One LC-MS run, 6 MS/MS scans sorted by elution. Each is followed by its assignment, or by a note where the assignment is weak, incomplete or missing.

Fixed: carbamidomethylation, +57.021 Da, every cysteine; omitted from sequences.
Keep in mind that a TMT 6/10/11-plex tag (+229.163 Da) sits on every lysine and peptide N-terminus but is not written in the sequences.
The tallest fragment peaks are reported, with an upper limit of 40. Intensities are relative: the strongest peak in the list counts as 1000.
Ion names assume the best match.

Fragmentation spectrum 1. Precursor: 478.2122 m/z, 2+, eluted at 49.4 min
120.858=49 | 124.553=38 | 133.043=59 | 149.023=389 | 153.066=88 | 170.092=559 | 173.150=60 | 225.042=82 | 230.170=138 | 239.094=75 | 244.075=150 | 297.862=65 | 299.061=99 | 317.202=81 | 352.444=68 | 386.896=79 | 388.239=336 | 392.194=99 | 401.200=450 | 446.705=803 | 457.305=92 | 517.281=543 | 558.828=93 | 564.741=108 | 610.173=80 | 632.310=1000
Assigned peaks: none made
Interpretation: unidentified

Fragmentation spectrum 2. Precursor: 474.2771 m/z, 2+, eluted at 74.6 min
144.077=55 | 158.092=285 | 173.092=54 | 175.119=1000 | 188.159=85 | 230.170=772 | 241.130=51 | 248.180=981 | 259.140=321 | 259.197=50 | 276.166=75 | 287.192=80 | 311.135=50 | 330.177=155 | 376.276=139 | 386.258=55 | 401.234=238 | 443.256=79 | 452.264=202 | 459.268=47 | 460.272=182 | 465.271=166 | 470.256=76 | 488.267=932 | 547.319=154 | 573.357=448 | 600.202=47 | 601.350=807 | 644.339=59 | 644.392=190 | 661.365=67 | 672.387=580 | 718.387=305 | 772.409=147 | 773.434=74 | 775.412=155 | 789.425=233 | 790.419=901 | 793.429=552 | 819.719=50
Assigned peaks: 175.119 -> y_1, 488.267 -> b_3, 601.350 -> b_4, 230.170 -> cleaved tag, 672.387 -> b_5, 573.357 -> a_4, 259.140 -> y_2-NH3, 158.092 -> y_1-NH3, 401.234 -> b_2, 644.392 -> a_5, 460.272 -> a_3, 465.271 -> parent-H2O^2, 330.177 -> y_3-NH3, 547.319 -> y_5, 287.192 -> b_1, 443.256 -> y_4-NH3, 470.256 -> b_3-H2O, 276.166 -> y_2, 773.434 -> b_6, 661.365 -> y_6, 644.339 -> y_6-NH3, 173.092 -> int(AT), 259.197 -> a_1
Interpretation: GNSLATR
Match confidence: 90%
Monoisotopic mass: 946.5399 Da
Matched intensity: 63%
Protein match: Ras GTPase-activating protein 2 (RASA2, Q15283)
Taxon: Homo sapiens

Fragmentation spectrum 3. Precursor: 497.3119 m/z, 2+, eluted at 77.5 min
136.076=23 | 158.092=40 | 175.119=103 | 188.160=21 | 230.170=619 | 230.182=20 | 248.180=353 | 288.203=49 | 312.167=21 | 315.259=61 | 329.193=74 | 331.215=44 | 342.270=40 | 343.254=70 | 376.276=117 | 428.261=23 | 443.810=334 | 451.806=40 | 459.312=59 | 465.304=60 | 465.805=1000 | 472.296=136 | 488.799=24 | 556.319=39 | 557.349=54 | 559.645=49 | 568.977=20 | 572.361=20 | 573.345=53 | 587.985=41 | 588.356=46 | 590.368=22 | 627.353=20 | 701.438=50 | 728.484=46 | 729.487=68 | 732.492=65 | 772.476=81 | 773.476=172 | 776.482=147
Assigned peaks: none made
Interpretation: none found

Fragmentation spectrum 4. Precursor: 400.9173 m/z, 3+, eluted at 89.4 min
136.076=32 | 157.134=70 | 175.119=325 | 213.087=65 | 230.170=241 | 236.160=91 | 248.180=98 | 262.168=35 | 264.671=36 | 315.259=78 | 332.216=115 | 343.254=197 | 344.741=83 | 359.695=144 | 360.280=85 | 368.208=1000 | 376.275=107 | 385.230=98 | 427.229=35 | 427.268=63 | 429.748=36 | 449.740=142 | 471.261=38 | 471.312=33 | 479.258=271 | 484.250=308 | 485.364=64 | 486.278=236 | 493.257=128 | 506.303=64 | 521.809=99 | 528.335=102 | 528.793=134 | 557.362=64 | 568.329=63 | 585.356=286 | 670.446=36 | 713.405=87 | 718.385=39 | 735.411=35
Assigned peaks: 175.119 -> y_1, 585.356 -> b_4, 230.170 -> cleaved tag, 486.278 -> y_4-NH3, 343.254 -> b_1, 528.335 -> b_3, 385.230 -> y_3-NH3, 713.405 -> y_7-NH3, 315.259 -> a_1, 557.362 -> a_4, 568.329 -> b_4-NH3, 429.748 -> y_8^2, 471.312 -> b_2
Interpretation: LQGGLTARR
Match confidence: 85%
Alternatives: something unlisted, 15%
Monoisotopic mass: 1199.7301 Da
Matched intensity: 35%
Protein match: Galectin-4 (LGALS4, P56470)
Taxon: Homo sapiens

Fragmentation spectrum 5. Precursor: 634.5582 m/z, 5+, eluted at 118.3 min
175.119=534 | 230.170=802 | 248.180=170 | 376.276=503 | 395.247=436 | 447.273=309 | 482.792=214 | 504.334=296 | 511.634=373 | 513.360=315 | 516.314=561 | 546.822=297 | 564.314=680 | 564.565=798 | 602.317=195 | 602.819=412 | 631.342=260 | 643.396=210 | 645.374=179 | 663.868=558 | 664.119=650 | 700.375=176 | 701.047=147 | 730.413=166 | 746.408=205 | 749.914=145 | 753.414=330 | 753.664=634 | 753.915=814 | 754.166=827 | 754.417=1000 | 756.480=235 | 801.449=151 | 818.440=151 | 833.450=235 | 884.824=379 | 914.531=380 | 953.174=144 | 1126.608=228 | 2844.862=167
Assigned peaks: none made
Interpretation: no confident match

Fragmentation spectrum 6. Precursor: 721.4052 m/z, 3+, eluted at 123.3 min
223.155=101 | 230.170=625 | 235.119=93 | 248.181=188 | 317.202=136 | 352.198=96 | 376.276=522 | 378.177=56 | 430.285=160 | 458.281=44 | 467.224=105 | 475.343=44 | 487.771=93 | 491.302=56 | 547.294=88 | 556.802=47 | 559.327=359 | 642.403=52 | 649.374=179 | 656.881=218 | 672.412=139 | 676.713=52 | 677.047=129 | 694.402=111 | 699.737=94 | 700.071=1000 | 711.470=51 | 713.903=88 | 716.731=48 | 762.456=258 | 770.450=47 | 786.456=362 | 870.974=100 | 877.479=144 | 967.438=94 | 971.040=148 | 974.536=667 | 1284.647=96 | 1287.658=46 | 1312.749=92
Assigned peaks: 700.071 -> parent-CH4SO^3, 230.170 -> cleaved tag, 376.276 -> y_1, 786.456 -> b_5, 559.327 -> b_3, 430.285 -> b_2, 672.412 -> b_4, 317.202 -> b_1, 1312.749 -> y_10-CH4SO
Interpretation: SLELNPNNSTAM(+15.99)LRK
Match confidence: 85%
Alternatives: something unlisted, 15%
Monoisotopic mass: 2161.1931 Da
Matched intensity: 48%
Protein match: Protein SGT1 homolog (SUGT1, Q9Y2Z0)
Taxon: Homo sapiens

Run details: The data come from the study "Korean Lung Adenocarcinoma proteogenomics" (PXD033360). Taxon: Homo sapiens. Conditions of this sample: material: lung tissue; clinical group: never-smoker lung adenocarcinoma without EGFR or ALK alteration; extract: tryptic peptides, high-pH reversed-phase fraction, global proteome; fraction: 7. Digested with trypsin. Acquired on Q Exactive with HCD.